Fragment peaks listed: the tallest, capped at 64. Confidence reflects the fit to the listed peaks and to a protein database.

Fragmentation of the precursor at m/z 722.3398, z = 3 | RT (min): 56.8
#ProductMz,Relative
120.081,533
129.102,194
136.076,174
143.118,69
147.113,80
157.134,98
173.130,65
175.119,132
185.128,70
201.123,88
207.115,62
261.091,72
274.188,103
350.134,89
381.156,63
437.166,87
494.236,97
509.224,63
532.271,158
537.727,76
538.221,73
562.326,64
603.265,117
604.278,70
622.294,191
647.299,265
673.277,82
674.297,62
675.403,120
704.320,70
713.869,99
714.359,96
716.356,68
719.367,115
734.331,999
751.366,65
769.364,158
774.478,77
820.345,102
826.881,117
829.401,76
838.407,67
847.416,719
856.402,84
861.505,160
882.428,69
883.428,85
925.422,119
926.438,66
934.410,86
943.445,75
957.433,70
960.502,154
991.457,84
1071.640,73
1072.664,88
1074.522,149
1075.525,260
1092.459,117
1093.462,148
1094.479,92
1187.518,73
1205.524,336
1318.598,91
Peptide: EHNIQFSSFDILSDEEVR, probability 99%
PTMs: none
Precursor error: -4.5 ppm
Bonds covered: 13 of 17
Precursor neutral mass: 2163.998 Da
Matched peaks:
120.081 F immonium
173.130 int LS-CO
175.119 y1
201.123 int LS
274.188 y2
350.134 int SFD
381.156 b3
437.166 int SSFD
494.236 b4
532.271 y4
603.265 b10²⁺
604.278 b5-H2O
622.294 b5
647.299 y5
716.356 b12²⁺
734.331 y6
769.364 b6
829.401 y7-H2O
847.416 y7
856.402 b7
925.422 b8-H2O
960.502 y8
1075.525 y9
1187.518 b10-H2O
1205.524 b10
1318.598 b11
Apparently also in the isolation window: REEEEFNTGPLSVLTQSVK [z=3] - y1 147.113, b5 673.277, y6 675.403, b6 820.345, y8 861.505, y10 1071.640, b9 1092.459

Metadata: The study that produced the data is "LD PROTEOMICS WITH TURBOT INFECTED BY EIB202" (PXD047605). The sample originates from Scophthalmus maximus. Turbot were injected intraperitoneally with PBS, live Edwardsiella piscicida EIB202, or inactivated EIB202 to test how immune stimulation changes the liver lipid droplet proteome. Liver lipid droplets were isolated 48 hours after injection and analysed by label-free quantitative proteomics. The sample: material: liver lipid droplets; time: 48 hours post-injection; treatment: PBS injection (control). For digestion, trypsin was used. Mass spectrometer Q Exactive HF, fragmentation HCD.